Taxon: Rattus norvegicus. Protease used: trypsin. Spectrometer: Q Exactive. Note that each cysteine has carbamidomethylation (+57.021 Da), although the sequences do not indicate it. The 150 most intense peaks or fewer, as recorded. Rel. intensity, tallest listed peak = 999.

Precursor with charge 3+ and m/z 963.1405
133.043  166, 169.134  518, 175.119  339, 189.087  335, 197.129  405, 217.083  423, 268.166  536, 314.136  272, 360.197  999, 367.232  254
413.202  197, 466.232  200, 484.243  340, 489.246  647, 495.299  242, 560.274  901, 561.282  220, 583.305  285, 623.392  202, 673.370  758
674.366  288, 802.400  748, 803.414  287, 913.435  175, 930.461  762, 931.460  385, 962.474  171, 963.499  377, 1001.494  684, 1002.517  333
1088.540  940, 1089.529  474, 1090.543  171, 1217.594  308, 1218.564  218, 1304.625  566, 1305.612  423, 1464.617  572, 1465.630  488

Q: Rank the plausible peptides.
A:
- SEPVAVQKPTVTSVCSESAQELAEGQR - 99%

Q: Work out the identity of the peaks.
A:
* 360.20 = y3
* 1088.54 = y10
* 560.27 = y5
* 930.46 = y8
* 673.37 = y6
* 802.40 = y7
* 1001.49 = y9
* 489.25 = y4
* 1464.62 = y13
* 1304.63 = y12
* 268.17 = int(PVA)
* 169.13 = int(PV-CO)
* 1465.63 = y13+i
* 217.08 = b2
* 197.13 = int(PV)
* 931.46 = y8+i
* 484.24 = b5
* 175.12 = y1
* 189.09 = a2
* 1217.59 = y11
* 583.31 = b6
* 314.14 = b3
* 367.23 = int(PVAV)
* 561.28 = y5+i
* 466.23 = b5-H2O
* 413.20 = b4
* 913.44 = y8-NH3
* 133.04 = imm. C(cam)